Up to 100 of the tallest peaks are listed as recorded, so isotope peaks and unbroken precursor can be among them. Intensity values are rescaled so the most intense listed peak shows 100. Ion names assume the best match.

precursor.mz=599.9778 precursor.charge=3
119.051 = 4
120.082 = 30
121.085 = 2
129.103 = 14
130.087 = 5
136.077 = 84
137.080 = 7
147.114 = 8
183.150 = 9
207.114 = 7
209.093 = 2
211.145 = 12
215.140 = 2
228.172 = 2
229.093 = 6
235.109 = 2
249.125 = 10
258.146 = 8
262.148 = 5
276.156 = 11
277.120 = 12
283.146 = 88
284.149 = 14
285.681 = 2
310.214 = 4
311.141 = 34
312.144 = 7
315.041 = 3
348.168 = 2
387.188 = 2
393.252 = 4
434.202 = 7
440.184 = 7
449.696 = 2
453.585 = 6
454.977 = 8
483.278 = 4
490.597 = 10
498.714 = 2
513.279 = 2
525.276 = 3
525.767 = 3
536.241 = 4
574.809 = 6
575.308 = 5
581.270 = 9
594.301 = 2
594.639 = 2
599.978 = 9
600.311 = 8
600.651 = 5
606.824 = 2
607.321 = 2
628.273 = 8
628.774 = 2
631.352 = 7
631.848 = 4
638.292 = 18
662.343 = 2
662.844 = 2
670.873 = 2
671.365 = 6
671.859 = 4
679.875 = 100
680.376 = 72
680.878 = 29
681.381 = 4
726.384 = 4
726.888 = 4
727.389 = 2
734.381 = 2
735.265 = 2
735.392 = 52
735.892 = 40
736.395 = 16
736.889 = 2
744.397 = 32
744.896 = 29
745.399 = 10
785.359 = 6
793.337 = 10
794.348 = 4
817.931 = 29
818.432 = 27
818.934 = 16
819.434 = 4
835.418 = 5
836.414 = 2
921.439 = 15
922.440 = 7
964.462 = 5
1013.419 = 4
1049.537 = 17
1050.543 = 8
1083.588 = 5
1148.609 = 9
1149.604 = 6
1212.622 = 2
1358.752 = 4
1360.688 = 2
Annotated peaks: immonium F 120.082 | immonium F iso1 121.085 | y1-H2O 129.103 | y1-NH3 130.087 | immonium Y 136.077 | immonium Y iso1 137.080 | y1 147.114 | internal PL-CO 183.150 | internal PL 211.145 | internal VK 228.172 | internal FE-CO 249.125 | y2-H2O 258.146 | y2 276.156 | internal FE 277.120 | a2 283.146 | a2 iso1 284.149 | internal PLV 310.214 | b2 311.141 | b2 iso1 312.144 | y3-H2O 387.188 | b3 440.184 | y11+++ 453.585 | y8++ 525.276 | y4 536.241 | y9++ 574.809 | y9++ iso1 575.308 | precursor-NH3+++ 594.301 | precursor-NH3+++ iso1 594.639 | precursor+++ 599.978 | precursor+++ iso1 600.311 | precursor+++ iso2 600.651 | y10++ 631.352 | y10++ iso1 631.848 | y11-H2O++ 670.873 | y11-NH3++ 671.365 | y11++ 679.875 | y11++ iso1 680.376 | y11++ iso2 680.878 | y11++ iso3 681.381 | y12-H2O++ 735.392 | y12-H2O++ iso1 735.892 | y12-H2O++ iso2 736.395 | y12++ 744.397 | y12++ iso1 744.896 | y12++ iso2 745.399 | y6 793.337 | y13++ 817.931 | y13++ iso1 818.432 | y13++ iso2 818.934 | y13++ iso3 819.434 | y7 921.439 | y7 iso1 922.440 | y8 1049.537 | y8 iso1 1050.543 | y9 1148.609 | y9 iso1 1149.604 | y11 1358.752
Top hit: YFEPLVKKEQMEEK
Probability correct: 99%
PTMs: none
Chemical formula: C82H128N18O25S
Mass error: +5.4 ppm
From protein: Protein MCM10 homolog (MCM10, Q7L590)
Species: Homo sapiens
Observed mass: 1796.912 Da
Order not fixed by the main ion series: E9-Q10, M11-E12

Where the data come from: Material from Homo sapiens was analysed. Protease: trypsin. Fragmented using HCD.